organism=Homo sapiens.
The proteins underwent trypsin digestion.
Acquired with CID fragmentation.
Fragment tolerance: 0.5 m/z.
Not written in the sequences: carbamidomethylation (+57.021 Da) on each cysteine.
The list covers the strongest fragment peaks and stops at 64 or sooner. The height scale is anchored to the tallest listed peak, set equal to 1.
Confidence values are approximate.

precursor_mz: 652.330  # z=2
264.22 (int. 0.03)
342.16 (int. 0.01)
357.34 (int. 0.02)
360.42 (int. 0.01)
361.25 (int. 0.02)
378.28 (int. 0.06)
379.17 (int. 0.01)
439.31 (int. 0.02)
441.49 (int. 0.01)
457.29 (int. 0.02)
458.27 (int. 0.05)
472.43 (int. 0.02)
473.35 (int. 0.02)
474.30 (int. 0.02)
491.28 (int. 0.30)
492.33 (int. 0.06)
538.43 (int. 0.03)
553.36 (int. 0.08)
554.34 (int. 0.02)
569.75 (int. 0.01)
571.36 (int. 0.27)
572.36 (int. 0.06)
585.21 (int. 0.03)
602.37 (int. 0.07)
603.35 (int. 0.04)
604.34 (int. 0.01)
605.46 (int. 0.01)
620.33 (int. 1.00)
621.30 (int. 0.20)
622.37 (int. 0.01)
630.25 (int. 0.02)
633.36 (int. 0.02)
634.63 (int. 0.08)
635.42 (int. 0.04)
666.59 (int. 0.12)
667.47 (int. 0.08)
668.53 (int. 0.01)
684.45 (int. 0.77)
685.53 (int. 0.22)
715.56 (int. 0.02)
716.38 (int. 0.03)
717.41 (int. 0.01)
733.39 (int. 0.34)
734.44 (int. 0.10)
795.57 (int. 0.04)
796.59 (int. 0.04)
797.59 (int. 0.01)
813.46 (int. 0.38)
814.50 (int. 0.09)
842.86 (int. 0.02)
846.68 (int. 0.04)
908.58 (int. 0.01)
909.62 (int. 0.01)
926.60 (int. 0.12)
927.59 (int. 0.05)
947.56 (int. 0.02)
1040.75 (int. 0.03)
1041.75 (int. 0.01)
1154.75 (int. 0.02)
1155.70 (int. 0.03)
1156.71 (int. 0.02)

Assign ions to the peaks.
y(2) +NM (264.22), y(3) +N (378.28), y(4) +L (491.28), y(5) +E (620.33), y(6) +L (733.39), b(3) +LDQ (357.34), b(4) +T (458.27), b(5) +L (571.36), b(6) +L (684.45), b(7) +E (813.46), b(8) +L (926.60), b(9) +N (1040.75), y(5)-H2O (602.37), y(6)-NH3 (716.38), b(5)-H2O (553.36), b(7)-H2O (795.57), b(7)-NH3 (796.59), y(3) iso1 (379.17), y(4) iso1 (492.33), b(5) iso1 (572.36), y(5) iso1 (621.30), b(6) iso1 (685.53), y(6)-NH3 iso1 (717.41), y(6) iso1 (734.44), b(7)-NH3 iso1 (797.59), b(7) iso1 (814.50), b(8) iso1 (927.59), b(9) iso1 (1041.75)

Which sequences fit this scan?
LDQTLLELNNM
Est. probability: 99%
Other contenders: n/a

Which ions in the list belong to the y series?
y2, y3, y4, y5 and y6.

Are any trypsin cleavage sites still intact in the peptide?
There are none.

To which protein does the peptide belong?
Isoform 2 of Tropomyosin alpha-1 chain (TPM1, P09493-2), residues 218 to 228 (other genes whose proteins hold it: 1).

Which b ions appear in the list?
b3, b4, b5, b6, b7, b8 and b9.